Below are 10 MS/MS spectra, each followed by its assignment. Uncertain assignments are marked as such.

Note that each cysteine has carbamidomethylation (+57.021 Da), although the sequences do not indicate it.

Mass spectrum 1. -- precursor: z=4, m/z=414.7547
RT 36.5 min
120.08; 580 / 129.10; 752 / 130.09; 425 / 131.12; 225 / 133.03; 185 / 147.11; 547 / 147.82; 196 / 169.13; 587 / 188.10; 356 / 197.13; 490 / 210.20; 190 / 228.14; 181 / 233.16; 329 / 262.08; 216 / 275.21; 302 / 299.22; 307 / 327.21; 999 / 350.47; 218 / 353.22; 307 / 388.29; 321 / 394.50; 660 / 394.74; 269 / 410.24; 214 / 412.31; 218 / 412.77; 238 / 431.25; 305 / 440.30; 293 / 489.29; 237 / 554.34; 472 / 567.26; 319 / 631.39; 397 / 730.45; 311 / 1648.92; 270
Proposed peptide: RAVINM[Oxidation]LQVNILKK
Estimated confidence: 0.99
PTMs: oxidation on M6 | Precursor mass error: -1.2 ppm | From protein: Vitellogenin-6 (vit-6, P18948) | Position in protein: 150-163
Identified fragments:
b3	327.21
y1-H2O	129.10
y1	147.11
b5	554.34
y1-NH3	130.09
y3	388.29
a3	299.22
y2	275.21
b4	440.30
a4	412.31
b2	228.14

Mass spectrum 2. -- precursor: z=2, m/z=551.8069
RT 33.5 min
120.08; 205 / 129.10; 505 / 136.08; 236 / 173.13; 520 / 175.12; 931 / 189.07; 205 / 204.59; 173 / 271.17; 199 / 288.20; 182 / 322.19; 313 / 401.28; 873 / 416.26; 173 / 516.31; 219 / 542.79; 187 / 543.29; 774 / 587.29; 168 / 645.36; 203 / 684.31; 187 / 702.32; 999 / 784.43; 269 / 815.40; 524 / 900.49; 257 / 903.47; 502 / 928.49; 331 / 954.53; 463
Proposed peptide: MGLREDLLR
Estimated confidence: 0.99
PTMs: none | Precursor mass error: +2.5 ppm
Identified fragments:
b6	702.32
y1	175.12
y3	401.28
parent-NH3++	543.29
b7	815.40
y8-NH3	954.53
b8	928.49
y6-NH3	784.43
a8	900.49
y4	516.31
b2	189.07
y5	645.36
y2-NH3	271.17
b6-H2O	684.31
y2	288.20
b5	587.29

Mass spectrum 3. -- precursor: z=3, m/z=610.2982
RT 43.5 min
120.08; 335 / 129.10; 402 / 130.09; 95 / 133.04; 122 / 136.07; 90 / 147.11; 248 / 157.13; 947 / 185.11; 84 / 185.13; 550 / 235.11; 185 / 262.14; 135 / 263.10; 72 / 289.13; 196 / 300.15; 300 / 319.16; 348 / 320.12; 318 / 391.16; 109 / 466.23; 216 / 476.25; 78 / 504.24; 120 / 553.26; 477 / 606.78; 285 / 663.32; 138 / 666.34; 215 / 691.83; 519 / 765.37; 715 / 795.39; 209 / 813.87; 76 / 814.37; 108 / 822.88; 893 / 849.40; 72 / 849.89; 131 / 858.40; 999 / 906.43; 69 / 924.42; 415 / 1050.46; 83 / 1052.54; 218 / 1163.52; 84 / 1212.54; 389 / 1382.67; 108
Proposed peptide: IADFGLCKEEISFGDK
Estimated confidence: 0.99
PTMs: only the fixed ones | Precursor mass error: +0.8 ppm | From protein: Serine/threonine-protein kinase akt-1 (akt-1, Q17941) | Position in protein: 332-347
Identified fragments:
y15++	858.40
a2	157.13
y14++	822.88
y13++	765.37
b2	185.13
y12++	691.83
y5	553.26
y8	924.42
y1-H2O	129.10
y10	1212.54
y3	319.16
imm(F)	120.08
int. DFG	320.12
b3	300.15
y10++	606.78
y1	147.11
y4	466.23
y6	666.34
y7	795.39
int. CK	289.13
int. SF	235.11
y11++	663.32
y2	262.14
imm(C(cam))	133.04
b5	504.24
int. ADFG	391.16
y14-H2O++ isotope	814.37
y12	1382.67
y1-NH3	130.09
b10	1163.52
a5	476.25
y14-H2O++	813.87
int. DF	263.10

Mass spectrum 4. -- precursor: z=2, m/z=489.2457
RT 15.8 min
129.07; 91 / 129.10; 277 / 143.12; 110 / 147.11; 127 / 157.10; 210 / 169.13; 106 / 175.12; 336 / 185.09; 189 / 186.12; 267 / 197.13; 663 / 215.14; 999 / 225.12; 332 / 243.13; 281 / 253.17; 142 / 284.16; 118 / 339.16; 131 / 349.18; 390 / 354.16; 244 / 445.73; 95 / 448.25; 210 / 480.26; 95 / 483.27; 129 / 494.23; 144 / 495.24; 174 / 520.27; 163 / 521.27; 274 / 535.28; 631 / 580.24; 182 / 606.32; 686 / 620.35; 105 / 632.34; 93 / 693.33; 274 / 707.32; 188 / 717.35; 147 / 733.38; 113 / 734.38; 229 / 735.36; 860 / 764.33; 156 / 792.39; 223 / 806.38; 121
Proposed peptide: ELEASVSSR
Estimated confidence: 0.90
PTMs: none | Precursor mass error: -5.8 ppm | From protein: EEA1 (eea-1, G5ED80) | Position in protein: 666-674
Identified fragments:
a2	215.14
y7	735.36
y6	606.32
y5	535.28
y3	349.18
y1	175.12
b2-H2O	225.12
b2	243.13
b3-H2O	354.16
y4	448.25
y7-H2O	717.35

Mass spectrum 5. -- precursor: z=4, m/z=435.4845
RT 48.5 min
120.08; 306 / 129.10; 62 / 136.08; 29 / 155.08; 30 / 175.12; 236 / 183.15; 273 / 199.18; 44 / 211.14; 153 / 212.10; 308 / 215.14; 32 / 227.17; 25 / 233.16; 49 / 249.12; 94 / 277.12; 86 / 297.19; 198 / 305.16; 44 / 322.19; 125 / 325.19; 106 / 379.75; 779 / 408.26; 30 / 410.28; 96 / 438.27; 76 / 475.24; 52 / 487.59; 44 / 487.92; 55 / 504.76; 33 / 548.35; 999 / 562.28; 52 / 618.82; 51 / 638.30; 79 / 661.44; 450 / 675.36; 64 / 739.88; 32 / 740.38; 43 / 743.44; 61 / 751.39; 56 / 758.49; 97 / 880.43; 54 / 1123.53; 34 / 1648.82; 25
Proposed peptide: LFELLDKEIYHYR
Estimated confidence: 0.99
PTMs: none | Precursor mass error: -0.1 ppm | From protein: Chromatin-remodeling complex ATPase chain isw-1 (isw-1, P41877) | Position in protein: 736-748
Identified fragments:
imm(F)	120.08
y1	175.12
y4	638.30
y10++	675.36
y5	751.39
y6	880.43
y8++	562.28
y3	475.24
y9++	618.82
a2	233.16
y11++ isotope	740.38
y8	1123.53
y7++	504.76
y11++	739.88
imm(Y)	136.08

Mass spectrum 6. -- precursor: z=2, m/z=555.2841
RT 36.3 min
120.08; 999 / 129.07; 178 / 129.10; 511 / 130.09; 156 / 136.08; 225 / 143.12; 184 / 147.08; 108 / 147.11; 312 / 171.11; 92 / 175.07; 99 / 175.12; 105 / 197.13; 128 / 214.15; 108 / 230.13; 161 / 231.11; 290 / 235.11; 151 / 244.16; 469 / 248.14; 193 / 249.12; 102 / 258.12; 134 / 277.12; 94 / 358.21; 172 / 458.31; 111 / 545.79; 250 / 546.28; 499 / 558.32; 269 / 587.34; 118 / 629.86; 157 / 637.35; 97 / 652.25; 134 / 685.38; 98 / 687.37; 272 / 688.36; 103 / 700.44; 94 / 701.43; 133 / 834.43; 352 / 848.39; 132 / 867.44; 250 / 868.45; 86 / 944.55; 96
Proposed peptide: QFFESINPK
Estimated confidence: 0.99
PTMs: none | Precursor mass error: -1.5 ppm | From protein: Son of sevenless homolog (sos-1, Q9N5D3) | Position in protein: 1133-1141
Identified fragments:
imm(F)	120.08
y1-H2O	129.10
parent-H2O++	546.28
y2	244.16
y7	834.43
y1	147.11
y6	687.37
y5	558.32
a2	248.14
y3	358.21
y1-NH3	130.09
b2-H2O	258.12
b7-H2O	848.39
int. FE-CO	249.12
int. FE	277.12

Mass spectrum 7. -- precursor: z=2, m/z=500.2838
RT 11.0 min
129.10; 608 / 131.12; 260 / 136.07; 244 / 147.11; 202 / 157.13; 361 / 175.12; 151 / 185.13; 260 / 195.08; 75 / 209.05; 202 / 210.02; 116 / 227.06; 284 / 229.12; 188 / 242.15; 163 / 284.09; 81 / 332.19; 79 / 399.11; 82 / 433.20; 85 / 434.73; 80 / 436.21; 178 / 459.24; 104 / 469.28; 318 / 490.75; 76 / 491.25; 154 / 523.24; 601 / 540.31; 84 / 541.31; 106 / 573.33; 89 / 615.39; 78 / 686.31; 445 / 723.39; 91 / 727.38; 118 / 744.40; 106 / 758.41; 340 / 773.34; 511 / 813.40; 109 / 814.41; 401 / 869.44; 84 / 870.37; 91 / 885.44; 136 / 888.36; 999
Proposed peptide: LQGQIQQGK
Estimated confidence: 0.90
PTMs: none | Precursor mass error: +2.2 ppm | From protein: Mitochondrial import receptor subunit TOM40 homolog (tomm-40, Q18090) | Position in protein: 112-120
Identified fragments:
y1-H2O	129.10
y7	758.41
y1	147.11
b2	242.15
y5	573.33
y8-NH3	869.44
b5	540.31
y3	332.19

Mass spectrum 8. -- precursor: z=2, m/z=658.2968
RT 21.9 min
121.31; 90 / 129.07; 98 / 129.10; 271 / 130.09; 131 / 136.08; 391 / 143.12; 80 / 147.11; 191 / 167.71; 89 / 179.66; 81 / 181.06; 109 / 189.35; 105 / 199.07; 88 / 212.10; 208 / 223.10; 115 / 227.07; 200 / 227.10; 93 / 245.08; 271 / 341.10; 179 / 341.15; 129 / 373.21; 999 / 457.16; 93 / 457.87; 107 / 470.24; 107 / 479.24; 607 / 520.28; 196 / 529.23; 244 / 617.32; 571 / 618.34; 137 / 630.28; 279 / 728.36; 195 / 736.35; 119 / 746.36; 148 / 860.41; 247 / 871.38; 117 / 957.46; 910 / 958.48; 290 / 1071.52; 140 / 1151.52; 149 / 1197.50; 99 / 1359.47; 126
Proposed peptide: EDNPNEPFPEK
Estimated confidence: 0.99
PTMs: none | Precursor mass error: +4.7 ppm | From protein: Bromodomain-containing protein bet-1 (bet-1, Q95Y80) | Position in protein: 460-470
Identified fragments:
y3	373.21
y8	957.46
y8++	479.24
y5	617.32
y1-H2O	129.10
b2	245.08
y7	860.41
int. NP	212.10
b2-H2O	227.07
y4	520.28
y6-H2O	728.36
y1	147.11
b3-H2O	341.10
y6	746.36
y9	1071.52
y1-NH3	130.09
y8-H2O++	470.24
int. EP	227.10

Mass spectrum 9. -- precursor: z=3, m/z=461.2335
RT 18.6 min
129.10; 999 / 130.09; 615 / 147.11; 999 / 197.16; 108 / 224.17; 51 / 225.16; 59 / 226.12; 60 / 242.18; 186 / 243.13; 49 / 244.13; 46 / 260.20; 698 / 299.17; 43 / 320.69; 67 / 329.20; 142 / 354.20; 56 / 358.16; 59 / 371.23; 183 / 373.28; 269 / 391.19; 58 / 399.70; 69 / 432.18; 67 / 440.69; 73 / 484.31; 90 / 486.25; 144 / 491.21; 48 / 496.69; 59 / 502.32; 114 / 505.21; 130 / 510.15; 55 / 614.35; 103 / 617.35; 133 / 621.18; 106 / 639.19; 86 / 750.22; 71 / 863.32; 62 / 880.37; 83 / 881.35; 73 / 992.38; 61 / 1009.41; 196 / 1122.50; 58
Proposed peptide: SSWM[Oxidation]ERSEILK
Estimated confidence: 0.80
Identified fragments:
y1-H2O	129.10
y1	147.11
y2	260.20
y1-NH3	130.09
y3	373.28
b8	1009.41
b8++	505.21
y4	502.32
y4-H2O	484.31
b7	880.37
b7++	440.69
b7-NH3++	432.18
b8-NH3	992.38
b8-NH3++	496.69
b9	1122.50
int. EI	243.13

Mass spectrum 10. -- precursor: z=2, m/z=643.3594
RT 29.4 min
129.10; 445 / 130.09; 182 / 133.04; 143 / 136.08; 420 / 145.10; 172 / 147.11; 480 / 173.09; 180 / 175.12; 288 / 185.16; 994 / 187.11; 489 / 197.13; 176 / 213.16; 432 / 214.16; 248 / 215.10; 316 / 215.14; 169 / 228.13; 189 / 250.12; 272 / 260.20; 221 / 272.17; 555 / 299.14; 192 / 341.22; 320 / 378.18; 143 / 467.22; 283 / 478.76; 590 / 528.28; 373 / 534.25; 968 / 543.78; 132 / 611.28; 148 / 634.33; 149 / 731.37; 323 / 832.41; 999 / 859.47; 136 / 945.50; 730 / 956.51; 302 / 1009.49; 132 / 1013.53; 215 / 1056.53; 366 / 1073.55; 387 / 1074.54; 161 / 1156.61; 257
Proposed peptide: LVQLTNNDQLK
Estimated confidence: 0.99
PTMs: none | Precursor mass error: +0.4 ppm | From protein: Maestro heat-like repeat-containing protein family member 1 homolog (hpo-27, K8ERU3) | Position in protein: 1560-1570
Identified fragments:
y7	832.41
a2	185.16
y8	945.50
y1	147.11
y1-H2O	129.10
b2	213.16
y9	1073.55
y9-H2O++	528.28
y9-NH3	1056.53
y6	731.37
b3	341.22
y2	260.20
int. VQ	228.13
y1-NH3	130.09
int. LT-H2O	197.13
int. LT	215.14
b9-NH3	1009.49

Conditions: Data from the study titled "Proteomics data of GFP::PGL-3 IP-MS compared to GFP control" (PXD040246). Source species: Caenorhabditis elegans. Conditions of this sample: material: embryos; treatment: heat stress (26 °C); extract: GFP-Trap immunoprecipitation. Enzyme: trypsin. MS/MS on Orbitrap Exploris 480, fragmentation by HCD.